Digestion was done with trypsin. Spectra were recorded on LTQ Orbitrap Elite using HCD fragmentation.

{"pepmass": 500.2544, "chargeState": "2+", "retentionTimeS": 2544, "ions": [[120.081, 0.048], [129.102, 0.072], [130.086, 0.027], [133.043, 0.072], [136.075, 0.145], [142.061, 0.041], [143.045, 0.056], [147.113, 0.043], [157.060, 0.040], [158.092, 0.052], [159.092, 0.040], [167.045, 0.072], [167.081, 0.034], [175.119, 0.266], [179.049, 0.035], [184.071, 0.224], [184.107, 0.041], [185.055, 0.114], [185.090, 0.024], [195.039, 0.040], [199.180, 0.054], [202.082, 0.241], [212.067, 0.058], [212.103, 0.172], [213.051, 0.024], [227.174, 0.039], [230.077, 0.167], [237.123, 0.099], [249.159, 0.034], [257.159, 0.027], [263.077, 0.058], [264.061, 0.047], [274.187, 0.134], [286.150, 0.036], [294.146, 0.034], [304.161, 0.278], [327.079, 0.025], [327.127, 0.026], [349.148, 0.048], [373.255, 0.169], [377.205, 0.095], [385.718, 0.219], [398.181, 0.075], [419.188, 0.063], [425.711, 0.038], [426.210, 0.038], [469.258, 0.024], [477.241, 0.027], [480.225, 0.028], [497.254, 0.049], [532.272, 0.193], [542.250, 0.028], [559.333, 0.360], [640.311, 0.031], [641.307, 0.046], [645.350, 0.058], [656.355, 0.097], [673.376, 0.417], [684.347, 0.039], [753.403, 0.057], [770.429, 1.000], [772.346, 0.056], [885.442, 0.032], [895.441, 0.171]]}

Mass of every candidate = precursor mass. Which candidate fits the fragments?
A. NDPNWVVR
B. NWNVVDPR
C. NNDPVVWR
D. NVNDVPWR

A - NDPNWVVR.

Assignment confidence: very high
Peaks accounted for:
* 158.092 = y1-NH3
* 159.092 = immonium W
* 175.119 = y1
* 184.107 = internal PN-CO
* 202.082 = a2
* 212.067 = b2-H2O
* 212.103 = internal PN
* 213.051 = b2-NH3
* 230.077 = b2
* 257.159 = y2-NH3
* 274.187 = y2
* 327.127 = b3
* 373.255 = y3
* 377.205 = y6-NH3(2+)
* 385.718 = y6(2+)
* 398.181 = internal PNW
* 559.333 = y4
* 656.355 = y5-NH3
* 673.376 = y5
* 753.403 = y6-NH3
* 770.429 = y6